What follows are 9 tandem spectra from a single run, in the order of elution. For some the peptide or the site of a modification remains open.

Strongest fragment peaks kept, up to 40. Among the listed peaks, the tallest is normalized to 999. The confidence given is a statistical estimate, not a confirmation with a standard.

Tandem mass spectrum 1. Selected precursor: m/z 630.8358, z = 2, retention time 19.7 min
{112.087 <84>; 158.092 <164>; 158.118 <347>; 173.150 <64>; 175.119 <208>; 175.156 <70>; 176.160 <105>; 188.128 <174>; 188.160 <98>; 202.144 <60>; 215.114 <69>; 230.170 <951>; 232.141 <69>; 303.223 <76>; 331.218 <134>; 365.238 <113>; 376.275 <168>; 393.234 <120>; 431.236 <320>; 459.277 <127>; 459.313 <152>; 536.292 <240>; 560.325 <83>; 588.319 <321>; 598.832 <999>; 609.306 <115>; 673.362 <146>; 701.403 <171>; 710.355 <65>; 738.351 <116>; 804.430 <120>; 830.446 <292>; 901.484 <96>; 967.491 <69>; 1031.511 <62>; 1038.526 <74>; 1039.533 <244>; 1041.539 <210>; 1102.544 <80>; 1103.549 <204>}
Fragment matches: 112.09 imm R-NH3, 158.09 y1-NH3, 175.12 y1, 215.11 y2-NH3, 230.17 cleaved tag, 232.14 y2, 303.22 a1, 331.22 b1, 431.24 y4, 459.28 b2, 560.33 a3, 588.32 b3, 673.36 y6, 701.40 b4, 830.45 b5, 901.48 b6
Proposed sequence: [TMT6plex]-TQELEAQGR 90%

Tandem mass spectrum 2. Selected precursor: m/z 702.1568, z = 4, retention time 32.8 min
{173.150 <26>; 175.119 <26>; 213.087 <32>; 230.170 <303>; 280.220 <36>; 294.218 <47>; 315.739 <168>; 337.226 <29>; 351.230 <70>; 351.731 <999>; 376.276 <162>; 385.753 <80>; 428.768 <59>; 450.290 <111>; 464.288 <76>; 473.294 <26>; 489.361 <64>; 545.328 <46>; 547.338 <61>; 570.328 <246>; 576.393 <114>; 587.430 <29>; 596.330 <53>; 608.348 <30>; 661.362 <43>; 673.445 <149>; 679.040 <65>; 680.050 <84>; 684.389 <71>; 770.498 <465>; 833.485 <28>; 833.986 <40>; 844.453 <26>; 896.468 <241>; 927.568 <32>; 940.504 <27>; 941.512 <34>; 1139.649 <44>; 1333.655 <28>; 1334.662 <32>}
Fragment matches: 213.09 internal DP, 230.17 cleaved tag, 294.22 b1^2+, 337.23 y4^2+, 351.73 b2^2+, 376.28 y1, 385.75 y5^2+, 428.77 b4^2+, 464.29 b5^2+, 473.29 internal K[TMT6plex]N[Deamidated], 489.36 y2, 570.33 b7^2+, 576.39 y3, 587.43 b1, 608.35 b11^3+, 673.45 y4, 679.04 b13^3+, 684.39 internal PK[TMT6plex]N[Deamidated]N, 770.50 y5, 833.49 y11^2+, 833.99 y11^2+ 13C, 896.47 internal PDPK[TMT6plex]N[Deamidated]N, 927.57 b5, 1139.65 b7
Proposed sequence: [TMT6plex]-K[TMT6plex]DPGAPDPK[TMT6plex]N[Deamidated]NPDPPSLK[TMT6plex] selected as M+1 55%; else [TMT6plex]-K[TMT6plex]DPGAPDPK[TMT6plex]NN[Deamidated]PDPPSLK[TMT6plex] selected as M+1 35%

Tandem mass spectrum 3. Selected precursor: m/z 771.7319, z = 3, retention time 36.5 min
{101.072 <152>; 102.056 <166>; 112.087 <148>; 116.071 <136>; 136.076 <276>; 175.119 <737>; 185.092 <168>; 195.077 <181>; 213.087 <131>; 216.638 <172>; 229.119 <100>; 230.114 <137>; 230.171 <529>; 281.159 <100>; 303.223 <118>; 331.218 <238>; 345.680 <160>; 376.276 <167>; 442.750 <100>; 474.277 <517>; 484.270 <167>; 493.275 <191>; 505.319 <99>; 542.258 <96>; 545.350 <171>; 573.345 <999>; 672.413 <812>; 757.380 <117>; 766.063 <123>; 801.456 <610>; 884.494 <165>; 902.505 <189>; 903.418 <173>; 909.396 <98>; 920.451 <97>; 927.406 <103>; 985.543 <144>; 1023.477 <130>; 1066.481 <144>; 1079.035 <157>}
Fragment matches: 101.07 imm Q, 102.06 imm E, 112.09 imm R-NH3, 136.08 imm Y, 175.12 y1, 216.64 y3^2+, 229.12 internal VE, 230.11 internal TQ, 230.17 cleaved tag, 281.16 y4^2+, 303.22 a1, 331.22 b1, 345.68 y5^2+, 474.28 b2, 542.26 y8^2+, 545.35 a3, 573.35 b3, 672.41 b4, 766.06 parent-NH3^3+, 801.46 b5, 884.49 b6-H2O, 902.51 b6, 903.42 y7-NH3, 920.45 y7, 985.54 b7-H2O, 1066.48 y8-NH3
Proposed sequence: [TMT6plex]-TE[Methyl]VVETTQVYTEEETRR 90%

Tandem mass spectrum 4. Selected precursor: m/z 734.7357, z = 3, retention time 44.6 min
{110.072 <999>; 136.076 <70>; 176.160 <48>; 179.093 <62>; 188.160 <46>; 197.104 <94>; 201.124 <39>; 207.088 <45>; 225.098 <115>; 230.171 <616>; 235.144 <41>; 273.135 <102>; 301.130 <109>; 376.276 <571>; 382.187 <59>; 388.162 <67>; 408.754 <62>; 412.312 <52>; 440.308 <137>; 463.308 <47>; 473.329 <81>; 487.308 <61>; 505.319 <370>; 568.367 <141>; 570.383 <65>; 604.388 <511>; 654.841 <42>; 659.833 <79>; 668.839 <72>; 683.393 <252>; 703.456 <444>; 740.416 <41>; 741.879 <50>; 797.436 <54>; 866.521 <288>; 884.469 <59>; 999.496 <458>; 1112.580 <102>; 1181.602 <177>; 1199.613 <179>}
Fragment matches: 110.07 imm H, 136.08 imm Y, 197.10 internal SH-CO, 201.12 internal IS, 207.09 internal SH-H2O, 225.10 internal SH, 230.17 cleaved tag, 273.14 internal HY-CO, 301.13 internal HY, 376.28 y1, 388.16 internal SHY, 412.31 a2, 440.31 b2, 487.31 y2-H2O, 505.32 y2, 568.37 b3, 604.39 y3, 659.83 b11-H2O^2+, 668.84 b11^2+, 683.39 b4, 703.46 y4, 740.42 b5, 797.44 b6, 866.52 y5, 884.47 b7, 999.50 b8, 1112.58 b9, 1181.60 b10-H2O, 1199.61 b10
Proposed sequence: [TMT6plex]-PLQDGGSDISHYVVEK[TMT6plex] 99%

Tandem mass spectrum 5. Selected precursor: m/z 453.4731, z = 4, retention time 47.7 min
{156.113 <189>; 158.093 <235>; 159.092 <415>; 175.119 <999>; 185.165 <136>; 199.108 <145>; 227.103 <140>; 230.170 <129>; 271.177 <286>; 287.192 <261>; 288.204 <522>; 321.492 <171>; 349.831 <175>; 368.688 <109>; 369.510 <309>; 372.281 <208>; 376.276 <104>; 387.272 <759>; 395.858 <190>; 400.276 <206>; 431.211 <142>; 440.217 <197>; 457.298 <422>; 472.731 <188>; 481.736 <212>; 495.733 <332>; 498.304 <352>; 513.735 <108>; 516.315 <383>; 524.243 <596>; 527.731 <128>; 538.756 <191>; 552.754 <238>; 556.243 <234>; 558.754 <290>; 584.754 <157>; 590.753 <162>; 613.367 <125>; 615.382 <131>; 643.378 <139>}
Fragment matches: 158.09 y1-NH3, 159.09 imm W, 175.12 y1, 199.11 internal PE-CO, 227.10 internal PE, 230.17 cleaved tag, 271.18 y2-NH3, 287.19 b1, 288.20 y2, 372.28 a2, 387.27 y3, 400.28 b2, 457.30 b3, 498.30 y4-H2O, 516.32 y4, 552.75 y10-CH4SO^2+, 584.75 y10^2+, 613.37 y5, 615.38 a4, 643.38 b4
Proposed sequence: [TMT6plex]-GIGWM[Oxidation]PEGSPEVLR plus a calcium ion in place of two protons (+37.947 Da), site not determined 75%; else [TMT6plex]-GIGWMP[Oxidation]EGSPEVLR, carrying a calcium ion in place of two protons (+37.947 Da) at an undetermined site 15%

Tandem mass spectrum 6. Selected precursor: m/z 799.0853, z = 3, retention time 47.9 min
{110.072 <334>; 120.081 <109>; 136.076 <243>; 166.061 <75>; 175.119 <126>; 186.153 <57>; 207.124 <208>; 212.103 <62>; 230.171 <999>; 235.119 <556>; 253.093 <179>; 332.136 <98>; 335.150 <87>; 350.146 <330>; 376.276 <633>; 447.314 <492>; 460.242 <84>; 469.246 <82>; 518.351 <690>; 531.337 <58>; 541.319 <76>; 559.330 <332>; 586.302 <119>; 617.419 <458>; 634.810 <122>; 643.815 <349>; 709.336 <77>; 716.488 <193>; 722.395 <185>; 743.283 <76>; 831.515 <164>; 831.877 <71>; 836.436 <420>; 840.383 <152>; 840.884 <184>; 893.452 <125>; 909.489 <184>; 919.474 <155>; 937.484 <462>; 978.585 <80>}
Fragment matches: 110.07 imm H, 120.08 imm F, 136.08 imm Y, 207.12 internal PH-CO, 230.17 cleaved tag, 235.12 internal PH, 253.09 internal HD, 350.15 internal PHD, 376.28 y1, 447.31 y2, 460.24 b5-H2O^2+, 469.25 b5^2+, 518.35 y3, 531.34 a2, 541.32 b2-H2O, 559.33 b2, 586.30 b7^2+, 617.42 y4, 634.81 b8-H2O^2+, 643.82 b8^2+, 709.34 b9^2+, 716.49 y5, 722.40 b3, 743.28 internal PHDMFD, 831.52 y6, 831.88 b11-NH3^2+, 836.44 b4, 840.38 b11^2+, 840.88 b11^2+ 13C, 909.49 a5, 919.47 b5-H2O, 937.48 b5, 978.59 y7
Proposed sequence: [TMT6plex]-TK[Succinyl]YNTPHDMFDVVAAK[TMT6plex] 90%

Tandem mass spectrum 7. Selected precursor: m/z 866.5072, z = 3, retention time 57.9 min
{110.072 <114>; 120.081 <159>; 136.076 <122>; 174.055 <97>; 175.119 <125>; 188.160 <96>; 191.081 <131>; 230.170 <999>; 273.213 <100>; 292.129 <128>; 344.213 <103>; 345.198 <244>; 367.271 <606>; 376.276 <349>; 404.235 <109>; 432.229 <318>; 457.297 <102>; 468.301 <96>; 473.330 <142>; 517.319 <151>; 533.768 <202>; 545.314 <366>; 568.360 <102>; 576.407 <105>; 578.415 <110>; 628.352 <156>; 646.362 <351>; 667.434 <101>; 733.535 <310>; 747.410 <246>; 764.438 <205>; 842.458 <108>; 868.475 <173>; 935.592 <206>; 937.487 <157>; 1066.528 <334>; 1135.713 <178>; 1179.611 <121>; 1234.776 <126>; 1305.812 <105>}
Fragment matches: 230.17 cleaved tag, 292.13 internal TW[Trp->Kynurenin], 345.20 b1, 367.27 y2^2+, 376.28 y1, 404.24 a2, 432.23 b2, 468.30 y4^2+, 517.32 a3, 545.31 b3, 568.36 y6^2+, 628.35 b4-H2O, 646.36 b4, 733.54 y2, 747.41 b5, 935.59 y4, 937.49 b6, 1066.53 b7, 1135.71 y6, 1179.61 b8, 1234.78 y7, 1305.81 y8
Proposed sequence: [TMT6plex]-DSITTW[Trp->Kynurenin]EILAVSLSDK[TMT6plex]K[TMT6plex] 90%

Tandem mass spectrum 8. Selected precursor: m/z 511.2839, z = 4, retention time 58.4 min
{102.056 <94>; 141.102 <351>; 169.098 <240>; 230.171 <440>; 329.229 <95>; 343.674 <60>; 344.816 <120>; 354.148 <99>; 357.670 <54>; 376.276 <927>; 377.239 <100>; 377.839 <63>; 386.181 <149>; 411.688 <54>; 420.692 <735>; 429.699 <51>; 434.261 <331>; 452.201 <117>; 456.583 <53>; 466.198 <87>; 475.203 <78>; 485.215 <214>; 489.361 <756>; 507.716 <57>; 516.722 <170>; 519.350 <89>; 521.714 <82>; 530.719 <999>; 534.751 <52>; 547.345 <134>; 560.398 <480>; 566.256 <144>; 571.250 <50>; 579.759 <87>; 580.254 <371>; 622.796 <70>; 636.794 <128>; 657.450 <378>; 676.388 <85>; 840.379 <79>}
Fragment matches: 102.06 imm E, 230.17 cleaved tag, 329.23 y4^2+, 376.28 y1, 377.24 b1, 434.26 b2, 489.36 y2, 519.35 a3, 547.35 b3, 560.40 y3, 657.45 y4, 676.39 b4
Proposed sequence: [TMT6plex]-FGLEGC[Carbamidomethyl]EVLIPALK[TMT6plex] with a calcium ion in place of two protons (+37.947 Da) (unlocalised) 90%

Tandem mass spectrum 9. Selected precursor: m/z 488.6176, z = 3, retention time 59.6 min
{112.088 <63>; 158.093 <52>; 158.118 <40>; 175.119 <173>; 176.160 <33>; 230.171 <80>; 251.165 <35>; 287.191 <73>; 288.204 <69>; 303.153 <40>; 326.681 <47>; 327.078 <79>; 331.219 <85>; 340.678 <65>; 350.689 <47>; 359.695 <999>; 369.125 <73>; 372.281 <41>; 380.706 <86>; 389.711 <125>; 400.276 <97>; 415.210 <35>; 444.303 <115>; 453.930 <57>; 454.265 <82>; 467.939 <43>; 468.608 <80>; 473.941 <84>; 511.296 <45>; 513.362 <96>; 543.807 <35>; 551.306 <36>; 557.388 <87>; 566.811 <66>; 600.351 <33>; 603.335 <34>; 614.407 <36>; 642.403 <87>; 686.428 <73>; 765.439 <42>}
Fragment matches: 112.09 imm R-NH3, 158.09 y1-NH3, 175.12 y1, 230.17 cleaved tag, 288.20 y2, 331.22 b1, 380.71 y6-H2O^2+, 389.71 y6^2+, 444.30 b2, 557.39 b3, 686.43 b4
Proposed sequence: [TMT6plex]-TLLELIPELR and a calcium ion in place of two protons (+37.947 Da), position not fixed by the fragments 90%

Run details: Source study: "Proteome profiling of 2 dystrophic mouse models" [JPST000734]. The sample material stems from Mus musculus. The sample: strain: C57BL/6 background; material: tibialis anterior muscle; health: mixed: healthy and Duchenne muscular dystrophy models; multiplexed genotypes: wild type, mdx, mdx52 (3 mice each); fraction: IEF fraction 48. The protease used was trypsin. Fragmentation was carried out by HCD, with Q Exactive as the instrument.